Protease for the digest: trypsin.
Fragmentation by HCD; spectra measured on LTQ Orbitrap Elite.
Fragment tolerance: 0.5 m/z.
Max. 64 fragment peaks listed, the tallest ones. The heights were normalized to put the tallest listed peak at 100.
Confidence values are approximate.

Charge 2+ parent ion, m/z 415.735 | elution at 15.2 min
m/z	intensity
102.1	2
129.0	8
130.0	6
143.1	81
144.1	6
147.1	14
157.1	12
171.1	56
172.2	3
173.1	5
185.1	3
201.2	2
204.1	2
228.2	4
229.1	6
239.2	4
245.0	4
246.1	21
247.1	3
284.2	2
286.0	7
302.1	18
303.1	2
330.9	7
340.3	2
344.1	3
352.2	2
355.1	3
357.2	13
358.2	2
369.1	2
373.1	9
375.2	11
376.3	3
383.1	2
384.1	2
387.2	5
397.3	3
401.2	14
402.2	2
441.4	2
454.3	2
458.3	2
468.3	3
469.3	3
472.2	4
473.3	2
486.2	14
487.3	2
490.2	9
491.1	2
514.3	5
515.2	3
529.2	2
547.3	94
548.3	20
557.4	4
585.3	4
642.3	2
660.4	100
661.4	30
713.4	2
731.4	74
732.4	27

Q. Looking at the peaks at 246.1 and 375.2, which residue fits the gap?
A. Between the peaks lies a gap of 129.1, matching glutamate (E), for which the residue mass is 129.0.

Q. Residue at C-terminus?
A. K (lysine).

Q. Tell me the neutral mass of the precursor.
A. Evaluating 2 × (m/z − 1.00728) gives 829.455 Da.

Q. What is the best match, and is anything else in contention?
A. {"VAIGDEVK": "99%"}

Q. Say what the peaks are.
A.
129.0 y1-H2O
143.1 a2
147.1 y1
171.1 b2
228.2 y2-H2O
229.1 y2-NH3
246.1 y2
284.2 b3
357.2 y3-H2O or y7-H2O^2
375.2 y3
376.3 y3 13C
472.2 y4-H2O
490.2 y4
491.1 y4 13C
529.2 y5-H2O
547.3 y5
548.3 y5 13C
585.3 b6
642.3 y6-H2O
660.4 y6
661.4 y6 13C
731.4 y7
732.4 y7 13C

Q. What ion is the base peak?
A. The ion y6 gives the peak at m/z 660.4; it corresponds to the last 6 residues (IGDEVK), charge 1+.

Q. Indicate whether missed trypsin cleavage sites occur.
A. No missed cleavages.

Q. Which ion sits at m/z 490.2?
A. m/z 490.2 is y4: the last 4 residues (DEVK), charge 1+.

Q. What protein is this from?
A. Biotin/lipoyl attachment domain-containing protein (Ccel_1737, B8I2U5, Ruminiclostridium cellulolyticum), residues 69 to 76.